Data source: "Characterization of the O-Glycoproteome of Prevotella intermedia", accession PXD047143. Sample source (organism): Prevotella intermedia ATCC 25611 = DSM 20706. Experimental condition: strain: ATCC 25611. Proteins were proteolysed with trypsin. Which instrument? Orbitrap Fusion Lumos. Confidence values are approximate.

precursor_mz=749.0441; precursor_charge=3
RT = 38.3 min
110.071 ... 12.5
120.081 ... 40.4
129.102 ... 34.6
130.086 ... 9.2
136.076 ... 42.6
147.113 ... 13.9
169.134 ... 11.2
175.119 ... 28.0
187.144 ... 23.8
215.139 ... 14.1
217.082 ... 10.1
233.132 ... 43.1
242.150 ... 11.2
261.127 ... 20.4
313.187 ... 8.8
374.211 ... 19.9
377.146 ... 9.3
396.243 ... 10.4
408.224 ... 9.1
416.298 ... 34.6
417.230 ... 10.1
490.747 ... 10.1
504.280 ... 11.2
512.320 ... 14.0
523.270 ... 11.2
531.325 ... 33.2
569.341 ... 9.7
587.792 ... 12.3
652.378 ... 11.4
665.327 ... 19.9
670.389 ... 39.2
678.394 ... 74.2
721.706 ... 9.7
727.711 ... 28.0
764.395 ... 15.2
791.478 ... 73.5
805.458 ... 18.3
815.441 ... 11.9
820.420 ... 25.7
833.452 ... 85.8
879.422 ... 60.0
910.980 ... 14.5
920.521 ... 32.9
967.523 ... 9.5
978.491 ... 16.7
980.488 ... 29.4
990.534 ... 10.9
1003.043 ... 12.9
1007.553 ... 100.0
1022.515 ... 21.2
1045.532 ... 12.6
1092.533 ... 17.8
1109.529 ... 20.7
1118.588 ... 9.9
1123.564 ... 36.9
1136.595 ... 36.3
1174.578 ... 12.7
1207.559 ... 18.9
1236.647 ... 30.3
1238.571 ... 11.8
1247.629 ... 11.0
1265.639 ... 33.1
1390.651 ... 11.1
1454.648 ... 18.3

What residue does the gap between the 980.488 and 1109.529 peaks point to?
Subtraction gives 129.041, which matches the residue mass of glutamate (E) (129.043).

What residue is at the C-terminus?
R (arginine).

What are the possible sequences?
IRLEGTYM(ox)EESELFDLKR
How sure: very strong, 99%

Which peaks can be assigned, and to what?
120.081  imm F
136.076  imm Y
175.119  y(1)
217.082  ES internal
396.243  y(6)^2+
408.224  b(7)-H2O^2+
416.298  y(3)
417.230  b(7)^2+
490.747  b(8)^2+
504.280  y(8)^2+
512.320  b(4)
531.325  y(4)
569.341  b(5)
652.378  b(6)-H2O
670.389  b(6)
678.394  y(5)
727.711  parent-CH4SO^3+
791.478  y(6)
805.458  a(7)
815.441  b(7)-H2O
833.452  b(7)
920.521  y(7)
980.488  b(8)
990.534  y(8)-NH3
1007.553  y(8)
1045.532  b(9)-CH4SO
1109.529  b(9)
1118.588  y(9)-H2O
1136.595  y(9)
1174.578  b(10)-CH4SO
1238.571  b(10)
1247.629  y(10)-H2O
1265.639  y(10)
1390.651  b(12)-CH4SO
1454.648  b(12)
Apparently also in the isolation window: AAFDNVDVNQFEK (2+), giving y(1) 147.113, y(5) 665.327, y(6) 764.395, y(7) 879.422, y(8) 978.491, y(9) 1092.533, y(10) 1207.559